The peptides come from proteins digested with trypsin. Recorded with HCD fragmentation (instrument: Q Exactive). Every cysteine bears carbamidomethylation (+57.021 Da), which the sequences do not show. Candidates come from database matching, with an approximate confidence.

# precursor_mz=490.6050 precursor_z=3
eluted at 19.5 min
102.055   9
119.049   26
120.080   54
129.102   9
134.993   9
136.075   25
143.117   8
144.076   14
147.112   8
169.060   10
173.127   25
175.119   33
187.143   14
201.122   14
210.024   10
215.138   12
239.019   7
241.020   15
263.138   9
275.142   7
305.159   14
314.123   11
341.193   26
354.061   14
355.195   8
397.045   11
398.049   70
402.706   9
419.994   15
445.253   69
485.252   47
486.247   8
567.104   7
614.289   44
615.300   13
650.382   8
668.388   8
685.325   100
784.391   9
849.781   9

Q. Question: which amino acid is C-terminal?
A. R, that is, arginine.

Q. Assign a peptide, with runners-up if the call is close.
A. VTLTGLTVAEYFR (prob. 99%)

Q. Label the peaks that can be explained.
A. 685.325 is y5+; 120.080 is imm F; 485.252 is y3+; 614.289 is y4+; 175.119 is y1+; 136.075 is imm Y; 173.127 is a2+; 305.159 is y2-NH3+; 187.143 is internal TL-CO; 201.122 is b2+; 215.138 is internal TL; 102.055 is imm E; 784.391 is y6+; 668.388 is b7-H2O+

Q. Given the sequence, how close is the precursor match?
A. The m/z calculates to 490.6048, so the error is +0.4 ppm.